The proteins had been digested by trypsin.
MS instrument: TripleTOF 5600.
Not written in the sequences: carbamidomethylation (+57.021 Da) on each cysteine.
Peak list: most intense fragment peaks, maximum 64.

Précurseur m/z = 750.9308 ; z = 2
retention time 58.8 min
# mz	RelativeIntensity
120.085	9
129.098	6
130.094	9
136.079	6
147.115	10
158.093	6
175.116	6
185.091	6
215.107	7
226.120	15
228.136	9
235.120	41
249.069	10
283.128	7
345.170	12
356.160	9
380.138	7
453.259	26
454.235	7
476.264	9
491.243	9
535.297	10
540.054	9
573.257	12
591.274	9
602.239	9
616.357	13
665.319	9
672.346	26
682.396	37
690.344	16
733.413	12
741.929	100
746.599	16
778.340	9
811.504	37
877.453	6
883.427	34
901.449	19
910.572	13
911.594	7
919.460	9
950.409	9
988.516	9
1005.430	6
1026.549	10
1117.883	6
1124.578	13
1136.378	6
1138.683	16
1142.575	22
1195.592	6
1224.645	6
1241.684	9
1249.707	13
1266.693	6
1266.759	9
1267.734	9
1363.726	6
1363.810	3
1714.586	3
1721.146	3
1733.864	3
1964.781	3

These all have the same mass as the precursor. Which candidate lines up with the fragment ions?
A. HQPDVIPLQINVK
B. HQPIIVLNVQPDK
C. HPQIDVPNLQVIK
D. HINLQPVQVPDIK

C, which is HPQIDVPNLQVIK. Matched b and y ions: 6 for A, 5 for B, 13 for C and 4 for D.

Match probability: 0.99
Fragment assignments: 147.115 y1; 226.120 internal PQ; 228.136 internal NL; 235.120 b2; 345.170 b3-18; 476.264 b4; 672.346 b6-18; 682.396 y12(2+); 690.344 b6; 741.929 p-18(2+); 811.504 y7; 883.427 b8-18; 901.449 b8; 910.572 y8; 1124.578 b10-18; 1138.683 y10; 1142.575 b10; 1224.645 b11-17; 1241.684 b11; 1249.707 y11-17; 1266.759 y11; 1363.810 y12